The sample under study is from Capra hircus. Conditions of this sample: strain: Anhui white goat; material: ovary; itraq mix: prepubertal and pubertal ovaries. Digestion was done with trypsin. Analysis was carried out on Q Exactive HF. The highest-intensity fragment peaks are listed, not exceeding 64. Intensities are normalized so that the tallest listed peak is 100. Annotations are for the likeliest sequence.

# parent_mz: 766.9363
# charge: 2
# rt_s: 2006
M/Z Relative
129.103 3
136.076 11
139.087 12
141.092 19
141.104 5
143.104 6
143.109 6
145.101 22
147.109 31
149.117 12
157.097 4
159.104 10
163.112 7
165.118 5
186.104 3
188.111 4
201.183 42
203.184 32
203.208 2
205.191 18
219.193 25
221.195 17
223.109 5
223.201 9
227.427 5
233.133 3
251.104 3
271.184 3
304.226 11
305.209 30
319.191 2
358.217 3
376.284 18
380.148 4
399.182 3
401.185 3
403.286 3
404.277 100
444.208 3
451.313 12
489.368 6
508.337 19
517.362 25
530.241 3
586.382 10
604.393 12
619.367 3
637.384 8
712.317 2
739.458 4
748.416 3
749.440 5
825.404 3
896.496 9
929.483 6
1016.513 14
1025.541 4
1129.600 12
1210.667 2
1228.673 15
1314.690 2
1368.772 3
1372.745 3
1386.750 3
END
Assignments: 404.277 b(1) | 305.209 tag ion | 517.362 b(2) | 508.337 y(2) | 376.284 a(1) | 1016.513 y(6) | 604.393 b(3) | 451.313 y(1) | 1129.600 y(7) | 136.076 Imm-Y | 586.382 b(3)-18 | 896.496 b(5) | 637.384 y(3) | 489.368 a(2) | 929.483 y(5) | 749.440 b(4)-18 | 1025.541 b(6) | 619.367 y(3)-18 | 748.416 y(4)-18 | 251.104 SY internal
Suggested sequence: (itraq8)-VISYEEGK(itraq8) - confident
PTMs: an iTRAQ 8-plex tag on the N-terminus and an iTRAQ 8-plex tag on K8
Calculated monoisotopic mass: 1531.8707 Da
Precursor mass error: -8.3 ppm
Cleavages seen: 6 of 7
Measured neutral mass: 1531.858 Da